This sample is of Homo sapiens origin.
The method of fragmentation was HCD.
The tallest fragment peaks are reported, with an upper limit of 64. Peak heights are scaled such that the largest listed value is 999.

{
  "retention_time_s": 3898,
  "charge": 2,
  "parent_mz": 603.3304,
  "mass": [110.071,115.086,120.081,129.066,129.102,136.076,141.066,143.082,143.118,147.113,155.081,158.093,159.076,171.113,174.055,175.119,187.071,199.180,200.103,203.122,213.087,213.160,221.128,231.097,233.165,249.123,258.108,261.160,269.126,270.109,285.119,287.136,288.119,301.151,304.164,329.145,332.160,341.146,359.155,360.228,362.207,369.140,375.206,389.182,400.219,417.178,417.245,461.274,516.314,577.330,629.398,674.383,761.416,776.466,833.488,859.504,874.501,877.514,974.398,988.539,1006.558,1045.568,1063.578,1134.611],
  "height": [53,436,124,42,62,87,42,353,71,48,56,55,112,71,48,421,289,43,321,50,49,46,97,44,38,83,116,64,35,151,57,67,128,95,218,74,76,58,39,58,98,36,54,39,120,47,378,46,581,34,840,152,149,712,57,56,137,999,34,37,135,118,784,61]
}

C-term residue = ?
R, that is, arginine.

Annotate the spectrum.
175.119 (y1 +R); 304.164 (y2 +E); 417.245 (y3 +L); 516.314 (y4 +V); 629.398 (y5 +L); 776.466 (y6 +F); 877.514 (y7 +T); 1006.558 (y8 +E); 1063.578 (y9 +G); 1134.611 (y10 +A); 143.082 (b2 +AA); 200.103 (b3 +G); 329.145 (b4 +E); 158.093 (y1-NH3); 287.136 (y2-NH3); 400.219 (y3-NH3); 859.504 (y7-H2O); 988.539 (y8-H2O); 1045.568 (y9-H2O); 115.086 (a2); 301.151 (a4); 129.066 (internal-AG); 159.076 (internal-GE-CO); 187.071 (internal-GE); 213.087 (internal-ET-H2O); 213.160 (internal-LV); 221.128 (internal-TF-CO); 231.097 (internal-ET); 233.165 (internal-FL-CO); 249.123 (internal-TF); 258.108 (internal-AGE); 261.160 (internal-FL); 270.109 (internal-GET-H2O); 288.119 (internal-GET); 359.155 (internal-AGET); 360.228 (internal-FLV); 362.207 (internal-TFL); 461.274 (internal-TFLV); 120.081 (immonium F)

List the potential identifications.
AAGETFLVLER
ID confidence: 99%